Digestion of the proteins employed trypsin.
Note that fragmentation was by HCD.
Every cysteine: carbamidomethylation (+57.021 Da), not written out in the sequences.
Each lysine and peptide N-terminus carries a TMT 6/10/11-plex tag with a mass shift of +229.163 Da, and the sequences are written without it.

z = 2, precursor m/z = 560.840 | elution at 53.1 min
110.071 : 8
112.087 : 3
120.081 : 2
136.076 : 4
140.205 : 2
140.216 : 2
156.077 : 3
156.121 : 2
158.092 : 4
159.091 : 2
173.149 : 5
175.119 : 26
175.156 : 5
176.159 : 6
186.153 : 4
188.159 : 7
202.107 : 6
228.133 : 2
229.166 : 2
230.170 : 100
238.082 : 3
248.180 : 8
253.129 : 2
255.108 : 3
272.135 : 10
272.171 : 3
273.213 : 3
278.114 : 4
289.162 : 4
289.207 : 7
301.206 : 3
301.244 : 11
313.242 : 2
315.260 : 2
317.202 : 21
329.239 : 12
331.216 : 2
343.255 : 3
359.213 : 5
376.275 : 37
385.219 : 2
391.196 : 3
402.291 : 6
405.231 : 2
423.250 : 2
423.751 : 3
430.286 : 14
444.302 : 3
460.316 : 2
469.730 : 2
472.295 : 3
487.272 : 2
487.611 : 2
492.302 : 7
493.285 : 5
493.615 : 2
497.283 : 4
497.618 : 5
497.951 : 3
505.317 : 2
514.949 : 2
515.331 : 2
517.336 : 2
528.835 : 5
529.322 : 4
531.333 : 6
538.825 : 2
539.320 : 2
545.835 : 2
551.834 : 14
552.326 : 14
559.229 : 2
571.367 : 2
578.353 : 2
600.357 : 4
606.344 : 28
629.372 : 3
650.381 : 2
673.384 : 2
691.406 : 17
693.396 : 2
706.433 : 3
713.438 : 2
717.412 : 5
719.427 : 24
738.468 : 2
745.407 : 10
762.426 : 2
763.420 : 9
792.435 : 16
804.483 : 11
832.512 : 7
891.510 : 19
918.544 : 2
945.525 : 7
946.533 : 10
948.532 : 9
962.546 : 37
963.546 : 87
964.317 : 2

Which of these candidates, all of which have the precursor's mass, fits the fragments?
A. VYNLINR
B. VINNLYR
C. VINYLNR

A; VYNLINR. Matched b and y ions: 10 for A, 3 for B and 6 for C.

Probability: 99%
Annotation:
112.087 → imm. R-NH3
136.076 → imm. Y
158.092 → y1-NH3
175.119 → y1
230.170 → cleaved tag
272.135 → y2-NH3
289.162 → y2
301.244 → a1
329.239 → b1
385.219 → y3-NH3
391.196 → internal YNL
492.302 → b2
515.331 → y4
551.834 → precursor-H2O²⁺
552.326 → precursor-NH3²⁺
578.353 → a3
606.344 → b3
629.372 → y5
719.427 → b4
792.435 → y6
832.512 → b5